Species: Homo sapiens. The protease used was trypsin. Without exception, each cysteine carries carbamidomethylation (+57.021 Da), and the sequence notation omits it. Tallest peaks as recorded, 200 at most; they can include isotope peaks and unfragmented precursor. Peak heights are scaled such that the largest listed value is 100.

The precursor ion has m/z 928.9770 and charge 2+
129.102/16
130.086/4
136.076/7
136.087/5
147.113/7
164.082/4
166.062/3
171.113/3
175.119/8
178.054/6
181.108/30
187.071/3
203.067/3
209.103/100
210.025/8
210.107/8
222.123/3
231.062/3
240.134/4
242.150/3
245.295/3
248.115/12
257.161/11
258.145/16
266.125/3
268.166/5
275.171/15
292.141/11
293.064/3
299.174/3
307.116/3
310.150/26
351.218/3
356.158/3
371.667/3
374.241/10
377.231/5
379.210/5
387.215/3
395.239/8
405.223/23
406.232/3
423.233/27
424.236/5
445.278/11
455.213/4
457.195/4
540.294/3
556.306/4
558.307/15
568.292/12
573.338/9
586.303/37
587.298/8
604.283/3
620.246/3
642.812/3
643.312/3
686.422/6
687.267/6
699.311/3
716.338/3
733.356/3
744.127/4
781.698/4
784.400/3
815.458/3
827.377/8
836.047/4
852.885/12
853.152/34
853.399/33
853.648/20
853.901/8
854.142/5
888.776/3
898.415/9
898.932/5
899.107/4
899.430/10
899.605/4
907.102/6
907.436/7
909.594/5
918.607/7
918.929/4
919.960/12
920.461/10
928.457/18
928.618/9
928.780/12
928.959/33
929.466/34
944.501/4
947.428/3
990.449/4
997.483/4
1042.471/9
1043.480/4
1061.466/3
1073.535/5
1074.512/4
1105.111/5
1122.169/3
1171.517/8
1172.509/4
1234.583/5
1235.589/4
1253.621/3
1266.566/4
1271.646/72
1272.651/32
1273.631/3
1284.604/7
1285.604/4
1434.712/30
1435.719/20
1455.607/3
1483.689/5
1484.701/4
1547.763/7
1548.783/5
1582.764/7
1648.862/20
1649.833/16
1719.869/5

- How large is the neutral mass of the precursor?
  Using (m/z − 1.00728) × 2, the mass is 1855.939 Da.

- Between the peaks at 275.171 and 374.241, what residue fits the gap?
  Gap: 99.070 | Match: valine (V) | Residue mass: 99.068

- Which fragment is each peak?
  y(1) = 147.113; y(2) = 275.171; y(3) = 374.241; y(4) = 445.278; y(5) = 573.338; y(6) = 686.422; y(7) = 815.458; y(8) = 944.501; y(9) = 1073.535; y(11) = 1271.646; y(12) = 1434.712; y(13) = 1547.763; y(14) = 1648.862; y(15) = 1719.869; b(2) = 209.103; b(3) = 310.150; b(4) = 423.233; b(5) = 586.303; b(7) = 784.400; b(9) = 1042.471; b(10) = 1171.517; b(11) = 1284.604; b(11)²⁺ = 642.812; b(13) = 1483.689; b(14) = 1582.764; y(1)-H2O = 129.102; y(1)-NH3 = 130.086; y(2)-H2O = 257.161; y(2)-NH3 = 258.145; y(5)-NH3 = 556.306; y(11)-H2O = 1253.621; b(3)-H2O = 292.141; b(4)-H2O = 405.223; b(5)-H2O = 568.292; b(13)-H2O²⁺ = 733.356; a(2) = 181.108; a(4) = 395.239; a(5) = 558.307; p-H2O²⁺ = 919.960; internal AV = 171.113; internal LQ = 242.150; internal QAV = 299.174; internal PTEE = 457.195; immonium Y = 136.076; b(2)+i = 210.107; b(4)+i = 424.236; b(11)²⁺+i = 643.312; p-H2O²⁺+i = 920.461; b(9)+i = 1043.480; y(11)+i = 1272.651; b(11)+i = 1285.604; y(12)+i = 1435.719; b(13)+i = 1484.701

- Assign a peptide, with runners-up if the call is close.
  {"HATIYPTEEELQAVQK": "99%"}

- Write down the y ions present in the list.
  y1, y2, y3, y4, y5, y6, y7, y8, y9, y11, y12, y13, y14 and y15.